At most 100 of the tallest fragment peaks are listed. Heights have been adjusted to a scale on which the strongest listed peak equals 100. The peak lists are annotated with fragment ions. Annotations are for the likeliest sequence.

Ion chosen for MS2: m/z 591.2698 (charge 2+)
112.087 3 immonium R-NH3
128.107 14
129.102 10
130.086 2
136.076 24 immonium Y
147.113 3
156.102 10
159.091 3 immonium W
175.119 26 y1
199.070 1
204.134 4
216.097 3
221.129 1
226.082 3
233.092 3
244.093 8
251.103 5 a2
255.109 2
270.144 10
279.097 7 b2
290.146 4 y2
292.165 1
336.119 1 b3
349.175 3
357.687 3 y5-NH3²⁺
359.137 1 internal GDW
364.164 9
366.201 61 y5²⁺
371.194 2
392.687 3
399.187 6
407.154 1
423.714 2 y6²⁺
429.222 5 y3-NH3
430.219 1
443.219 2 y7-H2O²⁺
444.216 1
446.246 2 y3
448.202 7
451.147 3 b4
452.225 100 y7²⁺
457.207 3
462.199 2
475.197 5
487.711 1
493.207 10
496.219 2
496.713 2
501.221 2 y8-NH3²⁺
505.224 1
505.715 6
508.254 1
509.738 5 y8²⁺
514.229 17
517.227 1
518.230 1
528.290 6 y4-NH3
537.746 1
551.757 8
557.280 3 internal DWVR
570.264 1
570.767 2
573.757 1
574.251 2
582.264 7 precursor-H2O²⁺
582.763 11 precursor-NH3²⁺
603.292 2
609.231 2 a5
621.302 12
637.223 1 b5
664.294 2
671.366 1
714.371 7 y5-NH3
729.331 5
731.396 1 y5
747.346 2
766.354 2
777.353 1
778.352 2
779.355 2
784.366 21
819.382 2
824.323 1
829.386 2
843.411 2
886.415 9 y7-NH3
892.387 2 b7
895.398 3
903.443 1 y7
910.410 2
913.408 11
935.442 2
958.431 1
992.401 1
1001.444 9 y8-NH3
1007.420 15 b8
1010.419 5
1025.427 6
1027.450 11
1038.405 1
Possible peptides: {"YDGDWVRDR": "very high"}
Modified residues: none | Monoisotopic mass: 1180.5261 Da | Observed mass: 1180.525 Da | Order not shown by the fragments: none

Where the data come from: Conditions of this sample: run type: standard. Frag. method: HCD. Source: synthetic peptides.